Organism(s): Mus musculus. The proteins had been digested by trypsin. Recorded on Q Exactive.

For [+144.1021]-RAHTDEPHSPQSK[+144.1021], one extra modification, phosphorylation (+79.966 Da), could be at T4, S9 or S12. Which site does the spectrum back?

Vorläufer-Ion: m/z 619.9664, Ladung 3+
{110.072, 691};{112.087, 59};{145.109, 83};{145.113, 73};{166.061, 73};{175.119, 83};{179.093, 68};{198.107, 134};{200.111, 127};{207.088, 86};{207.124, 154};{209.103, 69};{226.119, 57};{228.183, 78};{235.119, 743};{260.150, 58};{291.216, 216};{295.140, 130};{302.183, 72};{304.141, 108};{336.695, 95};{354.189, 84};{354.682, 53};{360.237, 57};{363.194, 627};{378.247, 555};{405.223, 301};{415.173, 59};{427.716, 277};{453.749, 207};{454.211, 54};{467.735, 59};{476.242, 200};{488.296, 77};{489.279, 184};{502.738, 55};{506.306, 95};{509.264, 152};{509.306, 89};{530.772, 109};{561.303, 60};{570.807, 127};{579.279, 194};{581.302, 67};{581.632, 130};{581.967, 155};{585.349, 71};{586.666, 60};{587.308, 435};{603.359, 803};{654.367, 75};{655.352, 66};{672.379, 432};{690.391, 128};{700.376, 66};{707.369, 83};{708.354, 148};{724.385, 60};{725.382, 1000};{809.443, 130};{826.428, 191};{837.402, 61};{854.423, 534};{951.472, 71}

Fits S9, not S12: y2 at 378.247, y3 at 506.306 and y4 at 603.359. Fits S9, not T4: b5^2 at 363.194, b5 at 725.382 and b6 at 854.423. Modification site S9, peptide [+144.1021]-RAHTDEPHS[+79.9663]PQSK[+144.1021].

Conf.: almost certain
Peak assignments:
- 291.216: y1
- 378.247: y2
- 506.306: y3
- 603.359: y4
- 302.183: y4^2
- 454.211: y6^2
- 502.738: y7^2
- 509.306: b3
- 725.382: b5
- 363.194: b5^2
- 854.423: b6
- 427.716: b6^2
- 951.472: b7
- 476.242: b7^2
- 360.237: y2-H2O
- 488.296: y3-H2O
- 489.279: y3-NH3
- 585.349: y4-H2O
- 672.379: y5-H3PO4
- 336.695: y5-H3PO4^2
- 809.443: y6-H3PO4
- 405.223: y6-H3PO4^2
- 453.749: y7-H3PO4^2
- 707.369: b5-H2O
- 708.354: b5-NH3
- 354.189: b5-H2O^2
- 354.682: b5-NH3^2
- 837.402: b6-NH3
- 579.279: b9-H3PO4^2
- 826.428: a6
- 587.308: parent-H3PO4^3
- 207.124: int(PH-CO)
- 209.103: int(AH)
- 226.119: int(PQ)
- 235.119: int(PH)
- 110.072: imm H
- 112.087: imm R-NH3
- 145.109: intact tag